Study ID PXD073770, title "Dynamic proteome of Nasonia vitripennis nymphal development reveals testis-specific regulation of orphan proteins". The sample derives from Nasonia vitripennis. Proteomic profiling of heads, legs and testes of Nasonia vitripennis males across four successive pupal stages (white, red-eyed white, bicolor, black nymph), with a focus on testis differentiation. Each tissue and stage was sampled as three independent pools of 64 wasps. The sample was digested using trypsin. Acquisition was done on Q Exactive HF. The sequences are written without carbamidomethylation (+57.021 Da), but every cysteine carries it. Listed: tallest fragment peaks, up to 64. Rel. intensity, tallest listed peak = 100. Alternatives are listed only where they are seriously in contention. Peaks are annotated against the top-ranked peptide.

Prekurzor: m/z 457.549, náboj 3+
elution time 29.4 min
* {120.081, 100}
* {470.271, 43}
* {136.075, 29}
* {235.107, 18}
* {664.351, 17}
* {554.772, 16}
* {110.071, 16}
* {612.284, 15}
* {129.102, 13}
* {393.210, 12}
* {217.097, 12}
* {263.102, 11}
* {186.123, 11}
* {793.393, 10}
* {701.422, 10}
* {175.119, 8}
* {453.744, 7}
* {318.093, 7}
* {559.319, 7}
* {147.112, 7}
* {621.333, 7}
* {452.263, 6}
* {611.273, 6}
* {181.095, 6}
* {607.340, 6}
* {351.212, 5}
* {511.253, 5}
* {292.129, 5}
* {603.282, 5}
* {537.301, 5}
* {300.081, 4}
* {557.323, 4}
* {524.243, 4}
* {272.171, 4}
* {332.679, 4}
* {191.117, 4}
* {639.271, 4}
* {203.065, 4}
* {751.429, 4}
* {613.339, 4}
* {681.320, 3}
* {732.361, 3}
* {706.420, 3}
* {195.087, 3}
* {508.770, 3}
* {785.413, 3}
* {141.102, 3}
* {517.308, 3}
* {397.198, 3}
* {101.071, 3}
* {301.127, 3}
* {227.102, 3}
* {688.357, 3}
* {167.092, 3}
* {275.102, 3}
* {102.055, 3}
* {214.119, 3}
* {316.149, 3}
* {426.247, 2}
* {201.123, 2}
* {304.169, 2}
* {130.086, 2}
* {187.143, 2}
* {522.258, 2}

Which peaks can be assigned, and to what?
{"F immonium": 120.081, "y4+": 470.271, "a2+": 235.107, "y6+": 664.351, "y10++": 554.772, "H immonium": 110.071, "y11++": 612.284, "b2+": 263.102, "y7+": 793.393, "y1+": 175.119, "y8++": 453.744, "internal-DSD": 318.093, "y4-H2O+": 452.263, "y9++": 511.253, "y11-H2O++": 603.282, "internal-DSD-H2O": 300.081, "y2+": 272.171, "y6++": 332.679, "internal-DS": 203.065, "internal-GH": 195.087, "y7++": 397.198, "internal-GH-CO": 167.092, "E immonium": 102.055, "internal-SDL": 316.149, "y5++": 304.169}

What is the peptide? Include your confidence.
FDSDLEGHPTPR (high, 99%)

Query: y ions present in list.
y1, y2, y4, y5, y6, y7, y8, y9, y10 and y11.

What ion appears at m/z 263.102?
Ion: b2+. m/z: 263.102. Corresponds to the first 2 residues (FD), charge 1+.

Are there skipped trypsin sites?
The peptide contains none.

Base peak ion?
m/z 120.081: F immonium, the immonium ion of phenylalanine.